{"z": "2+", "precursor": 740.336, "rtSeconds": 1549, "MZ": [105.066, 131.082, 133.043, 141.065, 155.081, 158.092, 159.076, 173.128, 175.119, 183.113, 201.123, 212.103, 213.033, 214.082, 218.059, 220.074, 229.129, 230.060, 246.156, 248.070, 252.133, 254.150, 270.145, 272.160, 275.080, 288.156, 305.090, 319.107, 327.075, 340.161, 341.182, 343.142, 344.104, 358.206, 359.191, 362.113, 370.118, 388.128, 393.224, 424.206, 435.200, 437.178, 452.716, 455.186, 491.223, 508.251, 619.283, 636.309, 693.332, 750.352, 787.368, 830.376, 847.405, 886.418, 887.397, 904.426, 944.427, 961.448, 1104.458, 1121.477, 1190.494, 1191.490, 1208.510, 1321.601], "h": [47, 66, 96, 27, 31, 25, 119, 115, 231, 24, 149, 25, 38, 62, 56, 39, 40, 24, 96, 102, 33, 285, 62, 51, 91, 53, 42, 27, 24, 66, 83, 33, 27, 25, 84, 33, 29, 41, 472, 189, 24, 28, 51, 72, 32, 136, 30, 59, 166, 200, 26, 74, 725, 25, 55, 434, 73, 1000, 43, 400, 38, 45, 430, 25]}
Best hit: ASLSC[+57.0215]GGPGGQDFAR, probability 99%
Mods: carbamidomethylation on C5
Formula: C60H94N20O22S
Calculated monoisotopic mass: 1478.6572 Da
Cleavages seen: 13 of 14
Precursor neutral mass: 1478.657 Da
Order taken from the database: A1-S2
Fragment matches:
- y1, 175.119
- y2, 246.156
- y3, 393.224
- y4, 508.251
- y5, 636.309
- y6, 693.332
- y7, 750.352
- y8, 847.405
- y8++, 424.206
- y9, 904.426
- y9++, 452.716
- y10, 961.448
- y11, 1121.477
- y12, 1208.510
- y13, 1321.601
- b2, 159.076
- b3, 272.160
- b4, 359.191
- y1-NH3, 158.092
- y2-NH3, 229.129
- y4-NH3, 491.223
- y5-NH3, 619.283
- y8-NH3, 830.376
- y9-H2O, 886.418
- y9-NH3, 887.397
- y10-NH3, 944.427
- y11-NH3, 1104.458
- y12-H2O, 1190.494
- y12-NH3, 1191.490
- b2-H2O, 141.065
- b3-H2O, 254.150
- b4-H2O, 341.182
- a2, 131.082
- internal GP, 155.081
- internal SL-CO, 173.128
- internal SL-H2O, 183.113
- internal SL, 201.123
- internal GGP, 212.103
- internal C[+57.0215]G, 218.059
- internal SC[+57.0215]-CO, 220.074
- internal SC[+57.0215]-H2O, 230.060
- internal SC[+57.0215], 248.070
- internal SLS-H2O, 270.145
- internal C[+57.0215]GG, 275.080
- internal SLS, 288.156
- internal SC[+57.0215]G, 305.090
- internal PGGQ, 340.161
- internal SC[+57.0215]GG, 362.113
- internal PGGQD, 455.186
- Imm-C(cam), 133.043

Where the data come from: Note that fragmentation was by HCD. Origin: chemical peptide synthesis.